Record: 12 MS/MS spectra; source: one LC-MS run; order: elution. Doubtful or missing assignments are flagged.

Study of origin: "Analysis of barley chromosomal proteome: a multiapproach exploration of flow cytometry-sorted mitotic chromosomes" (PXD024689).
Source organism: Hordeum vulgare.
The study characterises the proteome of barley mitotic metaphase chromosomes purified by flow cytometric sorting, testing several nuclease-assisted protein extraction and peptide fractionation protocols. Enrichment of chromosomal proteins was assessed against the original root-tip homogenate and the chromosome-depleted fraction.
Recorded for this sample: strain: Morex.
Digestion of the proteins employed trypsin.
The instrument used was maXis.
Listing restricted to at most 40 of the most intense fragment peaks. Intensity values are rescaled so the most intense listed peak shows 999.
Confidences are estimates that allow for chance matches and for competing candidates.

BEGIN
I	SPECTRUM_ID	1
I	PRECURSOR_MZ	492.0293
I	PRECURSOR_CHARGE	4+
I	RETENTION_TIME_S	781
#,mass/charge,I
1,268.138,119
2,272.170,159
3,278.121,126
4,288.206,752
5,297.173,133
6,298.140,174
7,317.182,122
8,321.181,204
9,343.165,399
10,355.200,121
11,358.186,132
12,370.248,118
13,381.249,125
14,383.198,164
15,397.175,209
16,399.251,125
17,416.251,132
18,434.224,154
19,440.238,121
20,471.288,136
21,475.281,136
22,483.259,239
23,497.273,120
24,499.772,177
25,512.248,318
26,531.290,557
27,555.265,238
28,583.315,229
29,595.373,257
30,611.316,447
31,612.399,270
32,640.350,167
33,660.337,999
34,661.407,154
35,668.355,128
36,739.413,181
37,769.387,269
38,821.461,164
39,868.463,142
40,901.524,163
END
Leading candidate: VEKPREEVPIKENEIR - very likely
Peak annotations: y2+ = 288.206 | b5-NH3++ = 297.173 | int. EKP = 355.200 | y4+ = 531.290 | y5+ = 660.337 | b6+ = 739.413 | b7+ = 868.463 | y7+ = 901.524

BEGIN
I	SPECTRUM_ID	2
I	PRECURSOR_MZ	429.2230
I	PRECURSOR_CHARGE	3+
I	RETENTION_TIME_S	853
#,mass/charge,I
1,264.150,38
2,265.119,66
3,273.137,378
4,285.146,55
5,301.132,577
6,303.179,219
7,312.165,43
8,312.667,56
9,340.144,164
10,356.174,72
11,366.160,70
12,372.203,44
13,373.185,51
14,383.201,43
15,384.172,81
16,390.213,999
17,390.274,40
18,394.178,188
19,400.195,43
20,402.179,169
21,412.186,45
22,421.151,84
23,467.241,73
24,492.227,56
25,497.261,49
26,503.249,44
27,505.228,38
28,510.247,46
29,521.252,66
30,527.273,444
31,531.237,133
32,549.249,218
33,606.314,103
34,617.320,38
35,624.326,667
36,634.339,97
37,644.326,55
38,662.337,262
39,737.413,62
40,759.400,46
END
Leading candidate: HYTFLPHSAGR - near certain
Peak annotations: int. YT = 265.119 | a2+ = 273.137 | b2+ = 301.132 | y3+ = 303.179 | y6++ = 312.667 | y4-H2O+ = 372.203 | y4-NH3+ = 373.185 | b3-H2O+ = 384.172 | y4+ = 390.213 | b3+ = 402.179 | y5-NH3+ = 510.247 | a4+ = 521.252 | y5+ = 527.273 | b4-H2O+ = 531.237 | b4+ = 549.249 | y6-H2O+ = 606.314 | y6+ = 624.326 | a5+ = 634.339 | b5-H2O+ = 644.326 | b5+ = 662.337 | y7+ = 737.413

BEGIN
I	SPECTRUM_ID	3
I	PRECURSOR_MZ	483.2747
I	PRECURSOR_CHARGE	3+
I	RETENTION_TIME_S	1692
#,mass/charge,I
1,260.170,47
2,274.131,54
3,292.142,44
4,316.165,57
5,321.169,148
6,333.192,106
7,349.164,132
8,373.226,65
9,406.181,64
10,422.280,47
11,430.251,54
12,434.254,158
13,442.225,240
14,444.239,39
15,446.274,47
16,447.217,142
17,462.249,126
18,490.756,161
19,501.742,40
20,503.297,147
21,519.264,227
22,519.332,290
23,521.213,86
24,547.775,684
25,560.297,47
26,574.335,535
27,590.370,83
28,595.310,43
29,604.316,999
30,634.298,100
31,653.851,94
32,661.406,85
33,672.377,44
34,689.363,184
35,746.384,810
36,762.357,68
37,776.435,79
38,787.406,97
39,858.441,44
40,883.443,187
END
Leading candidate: KAMVELDAAPFKK - very likely
Peak annotations: y4++ = 260.170 | y3+ = 422.280 | b4+ = 430.251 | y4+ = 519.332 | y5+ = 590.370 | y6+ = 661.406 | b6+ = 672.377 | y7+ = 776.435 | b7+ = 787.406 | b8+ = 858.441

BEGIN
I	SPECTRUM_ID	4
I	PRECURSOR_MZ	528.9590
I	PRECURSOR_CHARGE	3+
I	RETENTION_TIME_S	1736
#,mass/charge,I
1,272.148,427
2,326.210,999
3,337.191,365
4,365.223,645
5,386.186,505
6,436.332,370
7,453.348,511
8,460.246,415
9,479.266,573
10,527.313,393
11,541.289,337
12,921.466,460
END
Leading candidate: (ac)-ALVLHSGSGNKNAFK - toss-up
Peak annotations: b3+ = 326.210 | y3+ = 365.223 | y4+ = 479.266

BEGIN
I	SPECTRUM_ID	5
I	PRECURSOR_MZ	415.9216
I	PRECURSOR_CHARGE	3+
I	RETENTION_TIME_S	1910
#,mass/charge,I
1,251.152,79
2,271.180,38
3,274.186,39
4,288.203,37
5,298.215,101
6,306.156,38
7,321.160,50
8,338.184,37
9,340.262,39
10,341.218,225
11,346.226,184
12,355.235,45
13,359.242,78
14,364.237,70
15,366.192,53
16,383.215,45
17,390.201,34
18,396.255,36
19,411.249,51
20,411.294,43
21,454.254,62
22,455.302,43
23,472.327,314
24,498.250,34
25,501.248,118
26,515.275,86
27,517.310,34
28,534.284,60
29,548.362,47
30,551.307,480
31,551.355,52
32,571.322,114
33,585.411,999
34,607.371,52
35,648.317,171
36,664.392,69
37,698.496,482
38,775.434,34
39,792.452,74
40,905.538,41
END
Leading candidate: IQVLQLPAHAR - near certain
Peak annotations: int. PAH = 306.156 | b3+ = 341.218 | int. LQL = 355.235 | y3-NH3+ = 366.192 | y3+ = 383.215 | y4+ = 454.254 | y5-NH3+ = 534.284 | y5+ = 551.307 | y6+ = 664.392 | y7+ = 792.452 | y8+ = 905.538

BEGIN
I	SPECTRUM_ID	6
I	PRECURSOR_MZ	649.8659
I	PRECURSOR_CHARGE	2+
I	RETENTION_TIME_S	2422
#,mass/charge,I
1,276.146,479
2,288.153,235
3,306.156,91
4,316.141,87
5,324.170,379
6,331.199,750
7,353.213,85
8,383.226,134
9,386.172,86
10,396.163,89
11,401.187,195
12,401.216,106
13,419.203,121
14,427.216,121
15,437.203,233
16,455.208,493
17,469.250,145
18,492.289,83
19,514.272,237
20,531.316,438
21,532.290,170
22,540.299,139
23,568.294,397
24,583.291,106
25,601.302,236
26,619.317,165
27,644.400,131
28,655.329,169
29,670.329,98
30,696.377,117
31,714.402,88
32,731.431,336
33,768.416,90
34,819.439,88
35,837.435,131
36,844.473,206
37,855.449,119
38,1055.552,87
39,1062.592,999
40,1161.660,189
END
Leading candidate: HVSMISISLSPK - near certain
Peak annotations: b3-H2O+ = 306.156 | b3+ = 324.170 | y3+ = 331.199 | a4+ = 427.216 | b4-H2O+ = 437.203 | b4+ = 455.208 | y5+ = 531.316 | a5+ = 540.299 | b5+ = 568.294 | y6+ = 644.400 | b6+ = 655.329 | y7-NH3+ = 714.402 | y7+ = 731.431 | b7+ = 768.416 | b8-H2O+ = 837.435 | b8+ = 855.449 | b10+ = 1055.552 | y10+ = 1062.592 | y11+ = 1161.660

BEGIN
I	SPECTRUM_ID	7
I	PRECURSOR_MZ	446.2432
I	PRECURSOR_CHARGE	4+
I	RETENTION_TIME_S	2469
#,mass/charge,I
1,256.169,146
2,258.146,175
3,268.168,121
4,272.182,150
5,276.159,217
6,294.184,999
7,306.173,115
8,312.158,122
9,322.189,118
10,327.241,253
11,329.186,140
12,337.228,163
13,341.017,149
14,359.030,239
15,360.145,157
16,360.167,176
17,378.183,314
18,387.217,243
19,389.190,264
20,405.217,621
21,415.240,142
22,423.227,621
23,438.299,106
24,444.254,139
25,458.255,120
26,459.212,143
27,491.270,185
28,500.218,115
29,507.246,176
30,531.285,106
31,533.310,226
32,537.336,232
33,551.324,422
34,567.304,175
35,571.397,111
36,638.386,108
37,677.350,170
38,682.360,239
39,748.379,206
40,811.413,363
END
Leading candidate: SVEVVKVTEEMKEFK - very likely
Peak annotations: int. KE = 258.146 | y4++ = 276.159 | y2+ = 294.184 | int. VVK = 327.241 | int. TEE = 360.145 | int. EMK = 389.190 | y3-H2O+ = 405.217 | y3+ = 423.227 | int. VTEE = 459.212 | y4-H2O+ = 533.310 | y4+ = 551.324 | y5+ = 682.360 | y6+ = 811.413

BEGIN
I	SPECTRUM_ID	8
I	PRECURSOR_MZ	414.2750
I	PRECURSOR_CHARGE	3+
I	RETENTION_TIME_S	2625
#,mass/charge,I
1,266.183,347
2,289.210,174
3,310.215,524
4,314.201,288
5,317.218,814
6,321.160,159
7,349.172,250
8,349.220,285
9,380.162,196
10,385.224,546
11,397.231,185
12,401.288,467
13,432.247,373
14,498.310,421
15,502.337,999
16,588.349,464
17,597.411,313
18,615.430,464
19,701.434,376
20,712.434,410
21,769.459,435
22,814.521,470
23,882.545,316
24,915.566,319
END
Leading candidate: IVLTIIRDGLK - near certain
Peak annotations: y3+ = 317.218 | int. IRD = 385.224 | y4+ = 432.247 | y5+ = 588.349 | y6+ = 701.434 | y7+ = 814.521 | y8+ = 915.566

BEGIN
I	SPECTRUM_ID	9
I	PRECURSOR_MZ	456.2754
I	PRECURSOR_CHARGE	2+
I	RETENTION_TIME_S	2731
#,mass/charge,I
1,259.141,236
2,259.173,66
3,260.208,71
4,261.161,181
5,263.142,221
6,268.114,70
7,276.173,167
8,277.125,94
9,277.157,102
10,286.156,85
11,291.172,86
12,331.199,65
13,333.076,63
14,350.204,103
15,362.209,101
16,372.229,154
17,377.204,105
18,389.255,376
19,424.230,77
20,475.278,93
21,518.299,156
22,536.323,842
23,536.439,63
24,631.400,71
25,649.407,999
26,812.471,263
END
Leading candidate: VYLFLTR - near certain
Peak annotations: y2-NH3+ = 259.141 | int. LF = 261.161 | b2+ = 263.142 | y2+ = 276.173 | int. YL = 277.157 | int. FLT = 362.209 | y3-NH3+ = 372.229 | y3+ = 389.255 | y4+ = 536.323 | y5-H2O+ = 631.400 | y5+ = 649.407 | y6+ = 812.471

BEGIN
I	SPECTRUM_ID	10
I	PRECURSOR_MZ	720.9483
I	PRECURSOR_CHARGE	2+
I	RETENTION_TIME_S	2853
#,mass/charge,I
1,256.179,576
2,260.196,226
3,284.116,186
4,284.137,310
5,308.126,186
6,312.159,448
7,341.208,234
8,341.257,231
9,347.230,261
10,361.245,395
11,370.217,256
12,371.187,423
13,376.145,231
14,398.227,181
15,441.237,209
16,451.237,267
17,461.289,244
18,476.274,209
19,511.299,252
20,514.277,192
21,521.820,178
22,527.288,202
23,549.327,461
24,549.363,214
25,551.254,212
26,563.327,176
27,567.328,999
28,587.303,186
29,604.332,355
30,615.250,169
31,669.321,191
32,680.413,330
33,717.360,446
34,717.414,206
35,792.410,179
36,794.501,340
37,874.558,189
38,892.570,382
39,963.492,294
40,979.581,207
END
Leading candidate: VRPVDLLVSTTLK - near certain
Peak annotations: b2+ = 256.179 | y2+ = 260.196 | int. PVD = 312.159 | y3+ = 361.245 | y5+ = 549.327 | b5+ = 567.328 | b6+ = 680.413 | y8+ = 874.558 | b8+ = 892.570 | b9+ = 979.581

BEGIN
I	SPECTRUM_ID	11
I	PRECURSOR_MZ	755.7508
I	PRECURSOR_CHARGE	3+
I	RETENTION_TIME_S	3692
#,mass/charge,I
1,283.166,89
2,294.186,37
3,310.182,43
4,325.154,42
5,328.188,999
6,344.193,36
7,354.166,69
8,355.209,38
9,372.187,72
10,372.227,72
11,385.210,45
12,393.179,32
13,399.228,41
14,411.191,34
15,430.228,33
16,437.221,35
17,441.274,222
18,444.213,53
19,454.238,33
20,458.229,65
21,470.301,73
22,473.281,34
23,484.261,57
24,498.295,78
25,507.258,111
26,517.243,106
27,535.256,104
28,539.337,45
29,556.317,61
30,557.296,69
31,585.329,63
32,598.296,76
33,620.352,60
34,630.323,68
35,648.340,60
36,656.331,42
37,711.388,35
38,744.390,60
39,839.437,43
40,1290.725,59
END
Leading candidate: DLVLGSGGLYPLLQQLNEHAK - near certain
Peak annotations: b3-H2O+ = 310.182 | b3+ = 328.188 | y3+ = 355.209 | b4+ = 441.274 | a5+ = 470.301 | y4+ = 484.261 | b5+ = 498.295 | b6+ = 585.329 | y5+ = 598.296 | y6+ = 711.388 | y7+ = 839.437 | y11+ = 1290.725

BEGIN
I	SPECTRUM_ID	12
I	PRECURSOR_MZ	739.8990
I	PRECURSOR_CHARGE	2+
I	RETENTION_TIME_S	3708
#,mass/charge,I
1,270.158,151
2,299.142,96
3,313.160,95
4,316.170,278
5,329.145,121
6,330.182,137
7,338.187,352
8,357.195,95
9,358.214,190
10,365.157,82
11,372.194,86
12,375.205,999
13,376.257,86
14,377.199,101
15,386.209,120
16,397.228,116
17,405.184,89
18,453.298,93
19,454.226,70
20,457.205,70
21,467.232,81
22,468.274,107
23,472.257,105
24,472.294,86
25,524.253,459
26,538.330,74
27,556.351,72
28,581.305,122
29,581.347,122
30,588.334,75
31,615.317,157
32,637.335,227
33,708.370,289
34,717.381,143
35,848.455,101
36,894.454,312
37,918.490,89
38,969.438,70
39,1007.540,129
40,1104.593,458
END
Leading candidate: NIFPIWALGEYR - very likely
Peak annotations: y2+ = 338.187 | b3-H2O+ = 357.195 | int. IFP = 358.214 | b3+ = 375.205 | int. PIW = 397.228 | y3+ = 467.232 | b4+ = 472.257 | y4+ = 524.253 | int. PIWAL = 581.347 | y5+ = 637.335 | y6+ = 708.370 | y7+ = 894.454 | y8+ = 1007.540 | y9+ = 1104.593